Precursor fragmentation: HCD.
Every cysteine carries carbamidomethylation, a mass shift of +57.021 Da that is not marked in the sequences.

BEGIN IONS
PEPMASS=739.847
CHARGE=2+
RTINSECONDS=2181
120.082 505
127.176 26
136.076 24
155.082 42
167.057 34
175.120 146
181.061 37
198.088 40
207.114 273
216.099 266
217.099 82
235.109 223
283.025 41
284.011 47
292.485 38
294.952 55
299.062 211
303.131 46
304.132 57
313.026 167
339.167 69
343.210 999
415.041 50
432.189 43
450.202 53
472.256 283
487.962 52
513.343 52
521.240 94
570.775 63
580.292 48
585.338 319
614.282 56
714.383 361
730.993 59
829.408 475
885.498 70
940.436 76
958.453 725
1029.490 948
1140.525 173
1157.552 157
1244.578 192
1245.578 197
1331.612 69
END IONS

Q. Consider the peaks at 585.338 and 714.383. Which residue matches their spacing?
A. Delta = 129.045; match: glutamate (E) (residue mass 129.043).

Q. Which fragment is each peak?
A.
120.082: imm F
175.120: y1
198.088: internal SQ-H2O
207.114: a2
216.099: internal SQ
217.099: b2-H2O
235.109: b2
303.131: internal SSQ
304.132: b3-H2O
343.210: y3
432.189: b4-H2O
450.202: b4
472.256: y4
521.240: b5
585.338: y5
614.282: y11-NH3++
714.383: y6
829.408: y7
940.436: y8-H2O
958.453: y8
1029.490: y9
1140.525: y10-NH3
1157.552: y10
1244.578: y11
1245.578: y11 isotope
1331.612: y12

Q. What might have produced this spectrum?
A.
* FSSQAEDELEPAR, very strong, 99%